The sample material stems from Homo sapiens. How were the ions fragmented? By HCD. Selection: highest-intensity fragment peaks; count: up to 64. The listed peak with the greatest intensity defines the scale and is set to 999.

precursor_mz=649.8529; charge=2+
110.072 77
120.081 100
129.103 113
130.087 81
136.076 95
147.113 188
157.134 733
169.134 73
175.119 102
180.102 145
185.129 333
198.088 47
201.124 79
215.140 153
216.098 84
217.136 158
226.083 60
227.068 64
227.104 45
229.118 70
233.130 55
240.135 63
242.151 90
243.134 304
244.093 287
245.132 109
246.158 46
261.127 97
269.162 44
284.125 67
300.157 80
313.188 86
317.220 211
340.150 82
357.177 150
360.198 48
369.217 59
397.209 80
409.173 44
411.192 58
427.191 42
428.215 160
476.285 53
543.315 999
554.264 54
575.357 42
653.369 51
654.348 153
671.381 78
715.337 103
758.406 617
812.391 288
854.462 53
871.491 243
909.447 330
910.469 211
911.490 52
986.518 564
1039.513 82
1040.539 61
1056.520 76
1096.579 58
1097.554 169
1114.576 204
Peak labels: 147.113 y1, 317.220 y3, 543.315 y5, 758.406 y7, 871.491 y8, 986.518 y9, 1114.576 y10, 185.129 b2, 313.188 b3, 428.215 b4, 1039.513 b10, 129.103 y1-H2O, 130.087 y1-NH3, 653.369 y6-H2O, 654.348 y6-NH3, 854.462 y8-NH3, 1097.554 y10-NH3, 411.192 b4-NH3, 157.134 a2, 198.088 internal SQ-H2O, 201.124 internal LS, 216.098 internal SQ, 227.104 internal PE, 229.118 internal DL, 242.151 internal LQ, 244.093 internal QD, 284.125 internal PEG, 300.157 internal EGL, 357.177 internal LQD, 397.209 internal PEGL
Putative peptide: ALQDLSQPEGLK (0.99)
Modifications: none
Elemental formula: C56H95N15O20
Calculated mass: 1297.6878 Da
Mass error: +2.7 ppm
Source protein: Methionine synthase (MTR, Q99707)
Protein positions: 4-15
Protein's organism: Homo sapiens
Observed mass: 1297.691 Da